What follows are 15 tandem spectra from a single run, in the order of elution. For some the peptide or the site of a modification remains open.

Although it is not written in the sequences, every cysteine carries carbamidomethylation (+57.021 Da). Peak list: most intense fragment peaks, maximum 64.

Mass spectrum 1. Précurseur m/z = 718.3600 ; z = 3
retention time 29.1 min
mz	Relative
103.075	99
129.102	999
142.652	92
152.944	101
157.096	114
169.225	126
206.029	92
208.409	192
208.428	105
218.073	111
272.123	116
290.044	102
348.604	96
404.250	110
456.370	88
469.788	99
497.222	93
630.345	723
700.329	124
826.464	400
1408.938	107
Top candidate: GVDTEDAHKSNATPVPEVASK selected as M+1 (prob. 0.85)
Explained peaks:
- 129.102: a2
- 157.096: b2
- 272.123: b3
- 404.250: y4
- 630.345: y6
- 826.464: y8

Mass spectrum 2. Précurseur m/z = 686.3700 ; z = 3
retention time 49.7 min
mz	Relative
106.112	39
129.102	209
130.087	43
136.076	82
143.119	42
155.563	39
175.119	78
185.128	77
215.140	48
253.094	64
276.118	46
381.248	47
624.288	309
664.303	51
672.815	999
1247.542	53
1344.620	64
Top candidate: ALLTISIPPGPNQGPHQCR selected as M+1 (prob. 0.60)
Explained peaks:
- 175.119: y1
- 185.128: b2
- 215.140: internal LT
- 381.248: b4-H2O
- 624.288: y11 2+
- 664.303: y12-NH3 2+
- 672.815: y12 2+
- 1344.620: y12

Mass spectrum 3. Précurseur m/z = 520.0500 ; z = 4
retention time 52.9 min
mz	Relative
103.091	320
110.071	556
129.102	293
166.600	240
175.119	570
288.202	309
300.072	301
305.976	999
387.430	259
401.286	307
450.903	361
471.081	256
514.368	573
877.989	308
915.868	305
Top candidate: LAHEELEVRKEEVLILR selected as M+1 (prob. 0.90)
Explained peaks:
- 110.071: H immonium
- 175.119: y1
- 288.202: y2
- 401.286: y3
- 514.368: y4
- 877.989: y14 2+

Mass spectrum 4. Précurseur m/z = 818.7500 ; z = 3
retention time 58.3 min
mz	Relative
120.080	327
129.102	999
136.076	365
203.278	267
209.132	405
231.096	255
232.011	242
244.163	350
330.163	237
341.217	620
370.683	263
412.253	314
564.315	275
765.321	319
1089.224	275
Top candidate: M[Oxidation]GNAAGSAEQPAGPAAPPPKQPAPPK selected as M+1 (prob. 0.30)
Explained peaks:
- 129.102: y1-H2O
- 244.163: y2
- 341.217: y3
- 412.253: y4

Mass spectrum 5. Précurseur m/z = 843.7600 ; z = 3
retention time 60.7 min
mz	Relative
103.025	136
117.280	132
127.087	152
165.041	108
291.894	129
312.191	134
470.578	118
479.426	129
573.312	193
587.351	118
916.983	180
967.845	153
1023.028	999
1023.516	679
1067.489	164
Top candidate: SEGPLPDSGRVSFLGLDLDAQQAR selected as M+1 (prob. 0.60)
Explained peaks:
- 573.312: y5
- 916.983: y17 2+
- 1023.028: y19 2+

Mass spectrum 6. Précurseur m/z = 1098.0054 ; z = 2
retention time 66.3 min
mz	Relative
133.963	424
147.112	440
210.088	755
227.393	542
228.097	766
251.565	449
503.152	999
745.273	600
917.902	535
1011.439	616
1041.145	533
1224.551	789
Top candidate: [Acetyl]-GQCDLELINVCNENSLFK (prob. 0.35)
Explained peaks:
- 147.112: y1
- 210.088: b2-H2O
- 228.097: b2
- 503.152: b4
- 745.273: b6
- 1011.439: y8
- 1224.551: y10

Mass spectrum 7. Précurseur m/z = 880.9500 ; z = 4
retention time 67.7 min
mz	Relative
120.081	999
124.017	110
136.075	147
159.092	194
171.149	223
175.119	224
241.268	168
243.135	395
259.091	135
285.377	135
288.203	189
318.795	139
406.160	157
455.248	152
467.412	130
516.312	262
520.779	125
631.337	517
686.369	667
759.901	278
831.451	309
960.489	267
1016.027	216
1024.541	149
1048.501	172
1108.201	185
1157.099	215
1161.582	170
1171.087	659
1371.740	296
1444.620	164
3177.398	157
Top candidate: VVQQEVVRYEEEPGLRAEASAFAESIDVELR selected as M+2 (prob. 0.90)
Explained peaks:
- 120.081: F immonium
- 136.075: Y immonium
- 171.149: a2
- 175.119: y1
- 243.135: internal EL
- 259.091: internal EE
- 288.203: y2
- 516.312: y4
- 631.337: y5
- 831.451: y7
- 960.489: y8
- 1016.027: y19 2+
- 1161.582: y10-NH3
- 1171.087: b21 2+

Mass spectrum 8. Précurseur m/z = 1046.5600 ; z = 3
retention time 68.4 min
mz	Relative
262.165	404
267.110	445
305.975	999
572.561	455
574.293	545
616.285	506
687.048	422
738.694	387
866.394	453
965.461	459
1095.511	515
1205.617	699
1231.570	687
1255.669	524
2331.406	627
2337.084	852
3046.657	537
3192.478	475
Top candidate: SGLGLSIVGGKDTPLNAIVIHEVYEEGAAAR selected as M+1 (prob. 0.60)
Explained peaks:
- 574.293: y6
- 616.285: y11 2+
- 866.394: y8
- 965.461: y9
- 1205.617: y23 2+
- 1231.570: y11

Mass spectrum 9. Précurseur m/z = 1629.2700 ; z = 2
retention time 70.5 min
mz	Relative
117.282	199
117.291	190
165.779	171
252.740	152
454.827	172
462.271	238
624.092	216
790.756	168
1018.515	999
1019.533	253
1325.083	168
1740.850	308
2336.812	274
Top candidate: AASGEDSTEEALAAAAAPWEGGPVPGVDTSPFAK selected as M+1 (prob. 0.60)
Explained peaks:
- 462.271: y4
- 1018.515: y10
- 1740.850: y17

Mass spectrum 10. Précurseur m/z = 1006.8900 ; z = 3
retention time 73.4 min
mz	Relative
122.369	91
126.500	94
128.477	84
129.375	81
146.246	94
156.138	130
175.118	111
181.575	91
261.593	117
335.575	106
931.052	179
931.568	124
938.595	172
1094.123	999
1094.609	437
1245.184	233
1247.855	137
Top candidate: TSLDLGMIPN[Deamidated]DVQGPSLLIDLPVVAQRR (prob. 0.45); alternatively TSLDLGMIPNDVQGPSLLIDLPVVAQRR selected as M+1 (prob. 0.15)
Deamidation and a 13C precursor both add about 1 Da.
Explained peaks under the best match:
- 175.118: y1
- 931.052: y17 2+
- 938.595: y8
- 1094.609: y20 2+
- 1245.184: y23 2+

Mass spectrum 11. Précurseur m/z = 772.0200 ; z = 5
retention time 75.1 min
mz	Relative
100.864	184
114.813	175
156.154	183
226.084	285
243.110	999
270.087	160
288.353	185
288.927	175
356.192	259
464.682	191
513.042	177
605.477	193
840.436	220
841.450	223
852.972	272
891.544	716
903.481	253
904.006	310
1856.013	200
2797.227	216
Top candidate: NQLPFLRNPDILVGENDLTALSYLHEPAVLHNLK selected as M+2 (prob. 0.45); alternatively NQLPFLRNPDILVGEN[Deamidated]DLTALSYLHEPAVLHNLK selected as M+1 (prob. 0.05); alternatively NQLPFLRN[Deamidated]PDILVGENDLTALSYLHEPAVLHNLK selected as M+1 (prob. 0.05)
Deamidation and a 13C precursor both add about 1 Da.
Explained peaks under the best match:
- 226.084: b2-NH3
- 243.110: b2
- 356.192: b3
- 852.972: y15 2+
- 891.544: y8
- 903.481: y16 2+

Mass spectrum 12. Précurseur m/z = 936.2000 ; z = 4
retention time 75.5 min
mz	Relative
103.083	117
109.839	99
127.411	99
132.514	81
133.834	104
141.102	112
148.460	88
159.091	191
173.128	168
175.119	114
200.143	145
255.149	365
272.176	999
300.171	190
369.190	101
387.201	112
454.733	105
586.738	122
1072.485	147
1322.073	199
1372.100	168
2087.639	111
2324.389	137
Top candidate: WISLNTVALVTDNAVYHWSMEGESQPVKM[Oxidation]FDR selected as M+2 (prob. 0.20); alternatively WISLN[Deamidated]TVALVTDNAVYHWSMEGESQPVKM[Oxidation]FDR selected as M+1 (prob. 0.15); alternatively WISLNTVALVTDN[Deamidated]AVYHWSMEGESQPVKM[Oxidation]FDR selected as M+1 (prob. 0.15)
Deamidation and a 13C precursor both add about 1 Da.
Explained peaks under the best match:
- 159.091: W immonium
- 175.119: y1
- 272.176: a2
- 300.171: b2
- 369.190: b3-H2O
- 387.201: b3
- 454.733: y7 2+
- 1322.073: y22 2+

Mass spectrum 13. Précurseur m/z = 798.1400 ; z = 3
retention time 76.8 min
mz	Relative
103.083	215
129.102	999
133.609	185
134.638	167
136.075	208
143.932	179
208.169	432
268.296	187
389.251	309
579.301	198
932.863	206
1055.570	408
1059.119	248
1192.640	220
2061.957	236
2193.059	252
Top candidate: FKLLTLGLSLLHADVVPNATIR selected as M+1 (prob. 0.60)
Explained peaks:
- 389.251: b3
- 1055.570: y10
- 1192.640: y11

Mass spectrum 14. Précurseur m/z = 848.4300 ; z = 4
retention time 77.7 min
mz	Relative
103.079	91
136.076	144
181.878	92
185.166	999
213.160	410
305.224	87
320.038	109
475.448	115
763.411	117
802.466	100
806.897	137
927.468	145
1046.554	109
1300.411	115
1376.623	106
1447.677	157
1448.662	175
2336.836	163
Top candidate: VLSDLDQKWNSTLQTLVASYEAYEDLMKK selected as M+2 (prob. 0.40); alternatively VLSDLDQKWN[Deamidated]STLQTLVASYEAYEDLMKK selected as M+1 (prob. 0.15)
Deamidation and a 13C precursor both add about 1 Da.
Explained peaks under the best match:
- 136.076: Y immonium
- 185.166: a2
- 213.160: b2
- 763.411: y6
- 1376.623: y11
- 1447.677: y12

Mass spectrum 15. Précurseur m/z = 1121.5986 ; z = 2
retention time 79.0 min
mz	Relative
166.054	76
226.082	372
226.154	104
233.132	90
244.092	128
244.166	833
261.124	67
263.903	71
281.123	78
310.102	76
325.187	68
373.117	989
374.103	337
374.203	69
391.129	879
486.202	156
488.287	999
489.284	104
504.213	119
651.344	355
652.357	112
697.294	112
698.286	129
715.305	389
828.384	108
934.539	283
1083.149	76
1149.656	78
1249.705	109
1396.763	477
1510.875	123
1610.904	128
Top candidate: [Acetyl]-SNM[Oxidation]IQTIFTTIGLLYPFPK (prob. 0.75)
Explained peaks:
- 226.082: b2-H2O
- 226.154: y2-H2O
- 244.092: b2
- 244.166: y2
- 261.124: internal YP
- 373.117: b3-H2O
- 374.103: b3-NH3
- 374.203: y3-NH3
- 391.129: b3
- 486.202: b4-H2O
- 488.287: y4
- 504.213: b4
- 651.344: y5
- 715.305: b6-H2O
- 828.384: b7-H2O
- 934.539: y8
- 1249.705: y11
- 1396.763: y12
- 1610.904: y14

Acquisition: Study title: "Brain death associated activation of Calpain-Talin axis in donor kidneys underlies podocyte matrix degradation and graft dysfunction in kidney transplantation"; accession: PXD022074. Sample: Homo sapiens. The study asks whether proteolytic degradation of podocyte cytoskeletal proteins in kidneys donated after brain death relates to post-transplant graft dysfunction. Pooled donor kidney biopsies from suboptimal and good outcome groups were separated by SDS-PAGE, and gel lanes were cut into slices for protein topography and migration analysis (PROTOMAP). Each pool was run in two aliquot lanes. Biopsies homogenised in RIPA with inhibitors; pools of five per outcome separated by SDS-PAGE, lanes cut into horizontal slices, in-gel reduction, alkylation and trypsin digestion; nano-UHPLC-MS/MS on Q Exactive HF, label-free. Experimental condition: run type: fraction series; material: kidney cortex biopsy, pooled; fraction: gel slice 05. The proteins had been digested by trypsin. Instrument = Q Exactive HF.